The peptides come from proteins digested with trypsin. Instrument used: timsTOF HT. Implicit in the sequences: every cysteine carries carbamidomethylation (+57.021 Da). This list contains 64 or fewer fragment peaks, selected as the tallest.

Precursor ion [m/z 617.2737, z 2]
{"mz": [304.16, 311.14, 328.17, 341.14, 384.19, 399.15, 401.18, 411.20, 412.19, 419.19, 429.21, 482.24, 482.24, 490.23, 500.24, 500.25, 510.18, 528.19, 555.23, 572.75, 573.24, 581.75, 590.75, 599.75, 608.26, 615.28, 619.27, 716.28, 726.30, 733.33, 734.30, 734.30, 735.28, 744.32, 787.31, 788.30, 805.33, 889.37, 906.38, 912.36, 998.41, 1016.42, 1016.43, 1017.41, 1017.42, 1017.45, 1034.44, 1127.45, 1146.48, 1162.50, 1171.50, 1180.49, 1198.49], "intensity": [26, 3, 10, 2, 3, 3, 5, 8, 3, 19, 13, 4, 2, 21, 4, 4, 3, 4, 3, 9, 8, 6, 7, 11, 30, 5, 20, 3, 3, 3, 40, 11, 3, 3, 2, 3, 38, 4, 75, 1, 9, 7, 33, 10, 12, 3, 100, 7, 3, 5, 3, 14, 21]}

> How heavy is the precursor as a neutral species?
A neutral mass of 1232.533 Da follows from (m/z − 1.00728) × 2.

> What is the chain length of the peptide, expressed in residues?
Peptide length = 11 residues.

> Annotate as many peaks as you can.
* 304.16 = y2+
* 311.14 = b3-NH3+
* 328.17 = b3+
* 401.18 = y3-H2O+
* 411.20 = b4-H2O+
* 412.19 = b4-NH3+
* 419.19 = y3+
* 429.21 = b4+
* 482.24 = b5-H2O+
* 490.23 = y4+
* 500.24 = b5+
* 572.75 = y10-H2O++
* 573.24 = y10-NH3++
* 581.75 = y10++
* 608.26 = p-H2O++
* 615.28 = b6+
* 619.27 = y5+
* 716.28 = y6-H2O+
* 726.30 = b7-H2O+
* 734.30 = y6+
* 744.32 = b7+
* 788.30 = y7-NH3+
* 805.33 = y7+
* 889.37 = y8-NH3+
* 906.38 = y8+
* 912.36 = b9-H2O+
* 1016.43 = y9-H2O+
* 1017.41 = y9-NH3+
* 1034.44 = y9+
* 1162.50 = y10+

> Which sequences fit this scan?
* AQQTADEAN[Deamidated]ER, 0.99

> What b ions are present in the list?
b3, b4, b5, b6 and b7.

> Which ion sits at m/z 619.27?
mz=619.27; ion=y5+; description=the last 5 residues (EANER), charge 1+

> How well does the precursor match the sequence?
Theoretical m/z = 617.2707, thus error = +4.8 ppm.

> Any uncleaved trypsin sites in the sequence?
Count: 0.